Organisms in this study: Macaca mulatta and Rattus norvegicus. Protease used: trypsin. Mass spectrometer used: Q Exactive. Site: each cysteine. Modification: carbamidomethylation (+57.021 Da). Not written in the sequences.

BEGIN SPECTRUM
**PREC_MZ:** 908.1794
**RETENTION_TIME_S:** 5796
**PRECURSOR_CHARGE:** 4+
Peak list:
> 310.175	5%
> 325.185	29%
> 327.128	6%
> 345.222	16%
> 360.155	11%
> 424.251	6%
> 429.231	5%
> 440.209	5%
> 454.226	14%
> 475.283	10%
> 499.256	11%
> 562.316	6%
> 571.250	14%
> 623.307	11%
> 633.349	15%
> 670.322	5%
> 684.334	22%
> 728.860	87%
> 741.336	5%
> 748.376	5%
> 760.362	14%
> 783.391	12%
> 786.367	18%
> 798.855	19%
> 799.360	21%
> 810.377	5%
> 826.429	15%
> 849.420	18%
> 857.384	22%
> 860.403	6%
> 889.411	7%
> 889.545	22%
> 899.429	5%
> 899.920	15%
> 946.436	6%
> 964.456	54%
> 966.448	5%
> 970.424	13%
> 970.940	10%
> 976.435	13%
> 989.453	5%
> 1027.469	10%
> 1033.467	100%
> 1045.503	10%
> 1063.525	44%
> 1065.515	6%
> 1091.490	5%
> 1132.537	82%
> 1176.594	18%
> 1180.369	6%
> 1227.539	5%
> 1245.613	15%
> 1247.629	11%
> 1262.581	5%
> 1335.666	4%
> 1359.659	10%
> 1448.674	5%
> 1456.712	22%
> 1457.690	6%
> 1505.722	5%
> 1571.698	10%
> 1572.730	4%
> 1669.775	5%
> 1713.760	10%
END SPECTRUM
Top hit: SLVEPKEDEKGGDVDDPENQNSALVDTDASGGLTK (good, 90%)
Theoretical neutral mass: 3628.6864 Da | Precursor mass error: +0.6 ppm | Matched intensity: 28% | Backbone bonds with an ion: 14 of 34 | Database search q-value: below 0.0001 | Observed mass: 3628.688 Da
Fragment ions: b4 429.23; y5 475.28; y6 562.32; y7 633.35; y8 748.38; y9 849.42; b16++ 857.38; b25+++ 889.41; y10-H2O 946.44; y10 964.46; b18++ 970.42; b19++ 1027.47; y11-H2O 1045.50; y11 1063.53; b20++ 1091.49; y12 1176.59; b23++ 1227.54; y13 1247.63; b16 1713.76
Probable second peptide in the scan: IMDPNIVGSEHYDVAR [z=2] - y3 345.22; b3 360.16; b5 571.25; y5 623.31; b6 684.33; y6 760.36; y8 976.44; y11 1245.61; y12 1359.66; y13 1456.71